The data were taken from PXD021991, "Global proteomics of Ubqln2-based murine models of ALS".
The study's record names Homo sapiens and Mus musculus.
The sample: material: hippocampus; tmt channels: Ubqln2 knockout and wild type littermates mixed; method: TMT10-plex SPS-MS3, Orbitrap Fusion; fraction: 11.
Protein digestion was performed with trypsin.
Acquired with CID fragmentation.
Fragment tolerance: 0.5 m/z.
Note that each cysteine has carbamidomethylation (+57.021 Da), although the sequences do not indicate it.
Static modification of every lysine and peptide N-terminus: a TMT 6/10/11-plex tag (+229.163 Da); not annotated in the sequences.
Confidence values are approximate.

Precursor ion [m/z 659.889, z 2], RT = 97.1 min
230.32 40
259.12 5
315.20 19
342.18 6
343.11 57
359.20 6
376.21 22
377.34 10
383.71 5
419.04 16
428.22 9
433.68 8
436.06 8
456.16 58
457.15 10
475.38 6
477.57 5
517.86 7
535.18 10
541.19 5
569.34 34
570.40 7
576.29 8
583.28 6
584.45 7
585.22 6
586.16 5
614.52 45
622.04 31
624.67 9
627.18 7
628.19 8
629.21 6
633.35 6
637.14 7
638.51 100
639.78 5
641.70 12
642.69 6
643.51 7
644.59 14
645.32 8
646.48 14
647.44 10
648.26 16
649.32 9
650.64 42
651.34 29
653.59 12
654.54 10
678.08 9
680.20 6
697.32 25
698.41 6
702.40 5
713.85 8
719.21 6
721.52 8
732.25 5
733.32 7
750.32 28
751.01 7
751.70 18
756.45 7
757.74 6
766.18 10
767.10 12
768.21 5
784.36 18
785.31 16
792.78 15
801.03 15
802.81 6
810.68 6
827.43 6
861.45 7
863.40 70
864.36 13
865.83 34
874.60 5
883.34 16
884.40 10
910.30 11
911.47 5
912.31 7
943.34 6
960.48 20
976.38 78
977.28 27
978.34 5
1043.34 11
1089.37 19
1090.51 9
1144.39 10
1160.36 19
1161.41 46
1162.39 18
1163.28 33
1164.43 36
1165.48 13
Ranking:
1) LILQSVCTR [0.99]
Mods: only the fixed ones | Elemental formula: C54[13C]4H104N15[15N]O16S | Theoretical neutral mass: 1317.7641 Da | Matched intensity: 39% | Cleavages seen: 8 of 8 | Residues whose order the peaks leave open: none
Matched peaks: [(315.20, "a1"), (343.11, "b1"), (419.04, "y3-17"), (428.22, "a2"), (436.06, "y3"), (456.16, "b2"), (457.15, "b2 iso1"), (535.18, "y4"), (569.34, "b3"), (570.40, "b3 iso1"), (622.04, "y5"), (650.64, "prec-18^2"), (697.32, "b4"), (698.41, "b4 iso1"), (732.25, "y6-18"), (750.32, "y6"), (784.36, "b5"), (863.40, "y7"), (864.36, "y7 iso1"), (883.34, "b6"), (884.40, "b6 iso1"), (976.38, "y8"), (977.28, "y8 iso1"), (1043.34, "b7"), (1144.39, "b8")]